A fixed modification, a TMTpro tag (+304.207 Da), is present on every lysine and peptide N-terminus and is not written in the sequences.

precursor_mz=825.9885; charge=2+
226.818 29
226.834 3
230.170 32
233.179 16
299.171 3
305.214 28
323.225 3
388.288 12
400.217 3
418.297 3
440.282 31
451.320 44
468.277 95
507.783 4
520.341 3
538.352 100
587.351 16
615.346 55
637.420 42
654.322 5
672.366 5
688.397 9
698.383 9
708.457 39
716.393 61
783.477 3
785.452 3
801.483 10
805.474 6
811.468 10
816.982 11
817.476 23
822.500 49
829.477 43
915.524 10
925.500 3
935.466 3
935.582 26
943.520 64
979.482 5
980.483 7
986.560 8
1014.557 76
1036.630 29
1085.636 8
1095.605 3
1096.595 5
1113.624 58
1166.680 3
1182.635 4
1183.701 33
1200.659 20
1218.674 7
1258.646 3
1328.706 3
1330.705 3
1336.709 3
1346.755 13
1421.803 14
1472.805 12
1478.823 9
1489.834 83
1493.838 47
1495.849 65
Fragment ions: 299.171 int(LNA), 305.214 cleaved tag, 400.217 int(TLNA), 440.282 a1, 451.320 y1, 468.277 b1, 520.341 y2-H2O, 538.352 y2, 587.351 a2, 615.346 b2, 637.420 y3, 688.397 a3, 698.383 b3-H2O, 708.457 y4, 716.393 b3, 801.483 a4, 805.474 y5-NH3, 811.468 b4-H2O, 816.982 prec-H2O++, 817.476 prec-NH3++, 822.500 y5, 829.477 b4, 915.524 a5, 935.582 y6, 943.520 b5, 986.560 a6, 1014.557 b6, 1036.630 y7, 1085.636 a7, 1095.605 b7-H2O, 1096.595 b7-NH3, 1113.624 b7, 1166.680 y8-NH3, 1183.701 y8, 1200.659 b8
Suggested sequence: YFTLNAVSK
How sure: near certain
Molecular formula: C65[13C]14H125N13[15N]4O20
Theoretical neutral mass: 1649.9638 Da
Share of listed intensity explained: 72%
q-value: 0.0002
Observed mass: 1649.962 Da
Residues whose order the peaks leave open: none

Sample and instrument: Proteins were subjected to digestion with trypsin. Acquisition was done on Orbitrap Fusion Lumos.